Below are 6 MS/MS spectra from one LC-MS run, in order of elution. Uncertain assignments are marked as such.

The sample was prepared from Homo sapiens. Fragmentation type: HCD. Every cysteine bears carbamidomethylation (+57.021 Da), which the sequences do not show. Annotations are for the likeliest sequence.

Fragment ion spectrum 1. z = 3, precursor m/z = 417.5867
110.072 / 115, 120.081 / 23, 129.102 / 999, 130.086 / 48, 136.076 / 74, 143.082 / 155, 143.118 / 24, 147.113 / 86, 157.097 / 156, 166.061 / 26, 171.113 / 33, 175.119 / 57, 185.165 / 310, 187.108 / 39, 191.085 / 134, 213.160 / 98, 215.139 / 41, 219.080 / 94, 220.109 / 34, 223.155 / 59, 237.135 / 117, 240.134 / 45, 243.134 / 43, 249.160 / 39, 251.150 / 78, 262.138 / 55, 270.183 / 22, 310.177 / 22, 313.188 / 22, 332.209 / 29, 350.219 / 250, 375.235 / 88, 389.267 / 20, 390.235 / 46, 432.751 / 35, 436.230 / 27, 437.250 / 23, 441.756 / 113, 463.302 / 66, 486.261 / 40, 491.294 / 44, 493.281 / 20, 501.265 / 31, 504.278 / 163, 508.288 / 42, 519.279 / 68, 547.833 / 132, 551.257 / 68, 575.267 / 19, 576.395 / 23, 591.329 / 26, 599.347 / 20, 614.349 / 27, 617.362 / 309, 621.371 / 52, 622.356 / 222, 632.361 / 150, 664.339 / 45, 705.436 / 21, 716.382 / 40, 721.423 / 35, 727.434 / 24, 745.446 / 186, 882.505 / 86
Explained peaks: 147.113 is y1 | 262.138 is y2 | 390.235 is y3 | 519.279 is y4 | 632.361 is y5 | 745.446 is y6 | 882.505 is y7 | 441.756 is y7²⁺ | 491.294 is y8²⁺ | 547.833 is y9²⁺ | 157.097 is b2 | 270.183 is b3 | 130.086 is y1-NH3 | 187.108 is y3-NH3²⁺ | 501.265 is y4-H2O | 614.349 is y5-H2O | 727.434 is y6-H2O | 432.751 is y7-H2O²⁺ | 129.102 is a2 | 185.165 is internal-VI-CO | 213.160 is internal-VI | 215.139 is internal-IE-CO | 223.155 is internal-HI-CO | 237.135 is internal-VH | 243.134 is internal-IE | 251.150 is internal-HI | 350.219 is internal-IVH | 463.302 is internal-IVHI | 110.072 is immonium H
Best candidate: GVIVHIIEKDK
How sure: 99%
Competing matches: none in contention

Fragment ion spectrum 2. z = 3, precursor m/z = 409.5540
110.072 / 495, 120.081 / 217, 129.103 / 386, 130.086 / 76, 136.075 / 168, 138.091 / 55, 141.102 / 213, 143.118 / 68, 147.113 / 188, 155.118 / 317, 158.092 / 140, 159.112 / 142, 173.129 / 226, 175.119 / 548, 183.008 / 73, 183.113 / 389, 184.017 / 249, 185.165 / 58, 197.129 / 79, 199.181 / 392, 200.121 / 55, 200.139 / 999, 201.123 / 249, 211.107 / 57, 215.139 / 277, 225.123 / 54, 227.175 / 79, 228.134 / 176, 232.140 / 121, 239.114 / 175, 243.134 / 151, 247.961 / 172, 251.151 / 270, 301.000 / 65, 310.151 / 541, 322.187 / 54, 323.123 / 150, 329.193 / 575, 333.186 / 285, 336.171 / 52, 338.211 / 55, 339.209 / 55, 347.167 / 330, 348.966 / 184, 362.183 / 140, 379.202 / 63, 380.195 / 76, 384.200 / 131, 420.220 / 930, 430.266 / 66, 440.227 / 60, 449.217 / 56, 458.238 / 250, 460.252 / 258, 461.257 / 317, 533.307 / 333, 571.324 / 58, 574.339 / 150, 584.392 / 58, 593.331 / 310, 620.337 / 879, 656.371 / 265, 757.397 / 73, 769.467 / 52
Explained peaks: 175.119 is y1 | 232.140 is y2 | 333.186 is y3 | 420.220 is y4 | 533.307 is y5 | 620.337 is y6 | 757.397 is y7 | 379.202 is y7²⁺ | 228.134 is b2 | 158.092 is y1-NH3 | 211.107 is b2-NH3 | 200.139 is a2 | 362.183 is internal-ELH-H2O | 380.195 is internal-ELH | 110.072 is immonium H
Best candidate: NLELHSLSTGR
How sure: 99%
Competing matches: none in contention

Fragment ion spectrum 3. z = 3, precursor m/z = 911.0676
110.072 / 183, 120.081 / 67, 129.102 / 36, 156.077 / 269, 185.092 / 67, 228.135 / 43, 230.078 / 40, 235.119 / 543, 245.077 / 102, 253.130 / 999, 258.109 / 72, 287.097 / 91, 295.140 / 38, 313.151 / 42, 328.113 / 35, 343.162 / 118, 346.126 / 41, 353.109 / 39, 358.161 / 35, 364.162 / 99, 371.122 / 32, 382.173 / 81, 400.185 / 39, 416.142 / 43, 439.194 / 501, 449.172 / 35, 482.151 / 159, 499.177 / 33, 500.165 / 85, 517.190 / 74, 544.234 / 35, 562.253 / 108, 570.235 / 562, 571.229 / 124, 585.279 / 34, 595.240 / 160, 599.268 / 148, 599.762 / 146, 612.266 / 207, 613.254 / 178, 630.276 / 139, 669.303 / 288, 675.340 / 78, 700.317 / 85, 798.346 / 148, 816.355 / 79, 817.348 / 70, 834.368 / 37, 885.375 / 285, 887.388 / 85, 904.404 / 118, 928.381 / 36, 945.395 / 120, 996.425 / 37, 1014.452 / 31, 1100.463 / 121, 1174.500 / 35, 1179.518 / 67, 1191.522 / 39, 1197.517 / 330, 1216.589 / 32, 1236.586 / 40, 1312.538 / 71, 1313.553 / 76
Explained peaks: 156.077 is y1 | 253.130 is y2 | 382.173 is y3 | 439.194 is y4 | 570.235 is y5 | 669.303 is y6 | 798.346 is y7 | 885.375 is y8 | 1100.463 is y10 | 1197.517 is y11 | 599.268 is y11²⁺ | 1312.538 is y12 | 287.097 is b3 | 416.142 is b4 | 517.190 is b5 | 630.276 is b6 | 834.368 is b8 | 1191.522 is b11 | 235.119 is y2-H2O | 364.162 is y3-H2O | 996.425 is y9-NH3 | 1179.518 is y11-H2O | 499.177 is b5-H2O | 500.165 is b5-NH3 | 612.266 is b6-H2O | 613.254 is b6-NH3 | 816.355 is b8-H2O | 817.348 is b8-NH3 | 945.395 is b9-H2O | 1174.500 is b11-NH3 | 185.092 is internal-PS | 228.135 is internal-LN | 230.078 is internal-ND | 245.077 is internal-DE | 295.140 is internal-PSQ-H2O | 313.151 is internal-PSQ | 328.113 is internal-DET-H2O | 343.162 is internal-LND | 346.126 is internal-DET | 358.161 is internal-EDI | 400.185 is internal-PSQS | 110.072 is immonium H | 120.081 is immonium F
Best candidate: GNDETIGFEDILNDPSQSEVMGEPH picked at isotope +1
How sure: 90%
Competing matches: none in contention

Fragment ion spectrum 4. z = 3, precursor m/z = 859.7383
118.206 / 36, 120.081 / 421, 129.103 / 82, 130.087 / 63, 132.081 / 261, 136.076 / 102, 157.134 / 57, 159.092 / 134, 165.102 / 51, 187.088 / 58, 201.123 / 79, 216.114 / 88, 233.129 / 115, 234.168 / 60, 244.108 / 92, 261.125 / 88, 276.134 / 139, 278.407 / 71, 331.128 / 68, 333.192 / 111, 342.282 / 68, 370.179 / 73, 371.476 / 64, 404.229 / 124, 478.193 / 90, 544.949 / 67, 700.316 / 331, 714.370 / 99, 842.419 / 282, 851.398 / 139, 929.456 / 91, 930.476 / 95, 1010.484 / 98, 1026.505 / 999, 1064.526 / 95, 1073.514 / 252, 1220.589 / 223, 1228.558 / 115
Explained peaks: 333.192 is y2 | 404.229 is y3 | 842.419 is y7 | 929.456 is y8 | 1026.505 is y9 | 1228.558 is y11 | 244.108 is b2 | 700.316 is b6 | 1073.514 is b9 | 1220.589 is b10 | 129.103 is y1-H2O | 130.087 is y1-NH3 | 216.114 is a2 | 233.129 is internal-PY-CO | 261.125 is internal-PY | 276.134 is internal-FQ | 331.128 is internal-QSD | 478.193 is internal-FQSD | 120.081 is immonium F | 136.076 is immonium Y | 159.092 is immonium W
Best candidate: GWNEGRPYLFQSDPSGAYFAWK picked at isotope +1
How sure: 90%
Competing matches: none in contention

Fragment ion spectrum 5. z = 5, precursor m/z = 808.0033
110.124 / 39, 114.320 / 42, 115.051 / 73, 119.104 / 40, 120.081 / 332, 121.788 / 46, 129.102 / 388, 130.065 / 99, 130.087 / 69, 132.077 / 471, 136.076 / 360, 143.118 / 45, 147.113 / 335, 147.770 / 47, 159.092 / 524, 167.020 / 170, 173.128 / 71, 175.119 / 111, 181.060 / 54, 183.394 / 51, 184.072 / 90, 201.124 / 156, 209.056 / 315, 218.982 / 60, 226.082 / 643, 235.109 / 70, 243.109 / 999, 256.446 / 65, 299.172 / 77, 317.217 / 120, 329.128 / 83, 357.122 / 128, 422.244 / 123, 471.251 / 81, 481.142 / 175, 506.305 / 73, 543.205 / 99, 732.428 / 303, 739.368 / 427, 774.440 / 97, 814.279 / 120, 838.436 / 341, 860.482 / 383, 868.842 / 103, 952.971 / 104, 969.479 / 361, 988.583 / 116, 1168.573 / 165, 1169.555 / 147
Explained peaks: 147.113 is y1 | 422.244 is y3 | 739.368 is y6 | 838.436 is y7 | 969.479 is y8 | 1168.573 is y10 | 129.102 is y1-H2O | 130.087 is y1-NH3 | 299.172 is internal-GIQ | 120.081 is immonium F | 136.076 is immonium Y
Best candidate: SYNGGAVMAMKGKNCVAIAADRRFGIQAQMVTTDFQK picked at isotope +1
How sure: 55%
Competing matches: none in contention

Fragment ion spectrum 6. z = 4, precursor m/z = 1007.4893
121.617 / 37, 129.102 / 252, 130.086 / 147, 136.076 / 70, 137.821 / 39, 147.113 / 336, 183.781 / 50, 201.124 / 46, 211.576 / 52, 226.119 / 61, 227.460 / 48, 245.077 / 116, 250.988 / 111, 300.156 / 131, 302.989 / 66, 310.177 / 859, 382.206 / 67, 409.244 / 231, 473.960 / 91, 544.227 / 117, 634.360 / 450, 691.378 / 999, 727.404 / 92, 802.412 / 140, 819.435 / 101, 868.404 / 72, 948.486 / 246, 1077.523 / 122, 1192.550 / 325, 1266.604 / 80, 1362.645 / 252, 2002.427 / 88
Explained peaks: 147.113 is y1 | 310.177 is y2 | 409.244 is y3 | 634.360 is y5 | 691.378 is y6 | 819.435 is y7 | 948.486 is y8 | 1077.523 is y9 | 1192.550 is y10 | 1362.645 is y12 | 300.156 is b3 | 129.102 is y1-H2O | 130.086 is y1-NH3 | 802.412 is y7-NH3 | 201.124 is internal-IS | 226.119 is internal-PQ | 245.077 is internal-DE | 382.206 is internal-GPQV | 136.076 is immonium Y
Best candidate: ADISQVYTQNAEMRPLGCCMILIGIDEEQGPQVYK
How sure: 90%
Competing matches: none in contention